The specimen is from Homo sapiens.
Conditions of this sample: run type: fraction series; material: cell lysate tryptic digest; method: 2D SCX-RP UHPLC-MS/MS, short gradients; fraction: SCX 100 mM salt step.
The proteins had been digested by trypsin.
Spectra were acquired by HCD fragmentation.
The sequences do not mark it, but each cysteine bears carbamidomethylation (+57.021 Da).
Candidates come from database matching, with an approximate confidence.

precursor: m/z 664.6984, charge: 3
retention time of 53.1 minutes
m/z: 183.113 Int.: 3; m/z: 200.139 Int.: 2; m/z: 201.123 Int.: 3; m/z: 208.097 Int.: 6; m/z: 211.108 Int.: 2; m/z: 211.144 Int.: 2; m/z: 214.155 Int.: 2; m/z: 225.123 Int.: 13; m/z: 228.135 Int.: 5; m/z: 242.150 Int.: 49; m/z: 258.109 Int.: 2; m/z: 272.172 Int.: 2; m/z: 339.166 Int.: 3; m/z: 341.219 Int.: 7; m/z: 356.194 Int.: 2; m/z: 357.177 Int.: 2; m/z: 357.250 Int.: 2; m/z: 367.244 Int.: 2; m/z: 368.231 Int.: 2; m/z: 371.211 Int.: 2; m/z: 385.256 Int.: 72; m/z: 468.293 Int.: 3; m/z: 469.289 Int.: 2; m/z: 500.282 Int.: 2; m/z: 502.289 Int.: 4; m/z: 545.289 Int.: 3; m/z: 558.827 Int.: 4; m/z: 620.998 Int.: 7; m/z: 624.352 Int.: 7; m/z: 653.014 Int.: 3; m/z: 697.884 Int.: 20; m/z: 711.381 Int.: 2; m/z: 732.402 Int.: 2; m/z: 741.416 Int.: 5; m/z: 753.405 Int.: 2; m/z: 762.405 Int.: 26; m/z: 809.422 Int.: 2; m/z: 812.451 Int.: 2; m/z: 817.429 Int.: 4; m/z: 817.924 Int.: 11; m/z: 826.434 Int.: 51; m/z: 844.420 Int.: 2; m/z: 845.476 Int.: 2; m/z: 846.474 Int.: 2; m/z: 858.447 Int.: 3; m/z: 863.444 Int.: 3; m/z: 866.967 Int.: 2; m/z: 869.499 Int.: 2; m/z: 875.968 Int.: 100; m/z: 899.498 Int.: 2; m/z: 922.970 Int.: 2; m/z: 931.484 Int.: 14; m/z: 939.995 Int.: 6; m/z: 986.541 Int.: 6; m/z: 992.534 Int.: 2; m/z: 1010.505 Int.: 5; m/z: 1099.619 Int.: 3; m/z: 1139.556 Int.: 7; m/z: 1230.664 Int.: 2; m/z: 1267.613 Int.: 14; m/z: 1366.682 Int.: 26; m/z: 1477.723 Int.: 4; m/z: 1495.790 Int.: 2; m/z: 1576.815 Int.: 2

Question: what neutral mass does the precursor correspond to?
1991.073 Da, i.e. (m/z − 1.00728) × 3.

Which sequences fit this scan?
LQVQEFMLSFLRDPLR
Posterior probability: 99%
Could also be: none

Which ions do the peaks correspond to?
183.113 → int. LS-H2O
200.139 → int. QV-CO
201.123 → int. LS
211.144 → int. PL
214.155 → a2
225.123 → b2-NH3
228.135 → int. QV
242.150 → b2
258.109 → int. QE
339.166 → int. VQE-H2O
341.219 → b3
356.194 → int. QVQ
357.177 → int. VQE
367.244 → y3-H2O
368.231 → y3-NH3
385.256 → y3
500.282 → y4
502.289 → y8^2
558.827 → y9^2
624.352 → y10^2
697.884 → y11^2
753.405 → y12-H2O^2
762.405 → y12^2
817.429 → y13-H2O^2
817.924 → y13-NH3^2
826.434 → y13^2
866.967 → y14-H2O^2
875.968 → y14^2
931.484 → y15-NH3^2
939.995 → y15^2
986.541 → y8-NH3
1099.619 → y9-NH3
1230.664 → y10-NH3

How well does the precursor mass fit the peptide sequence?
The m/z calculates to 664.6960, so the error is +3.6 ppm.

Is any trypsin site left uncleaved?
n = 1; after R12.

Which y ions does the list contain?
y3, y4, y8, y9, y10, y11, y12, y13, y14 and y15.

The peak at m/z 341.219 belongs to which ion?
At m/z 341.219: b3, corresponding to the first 3 residues (LQV), charge 1+.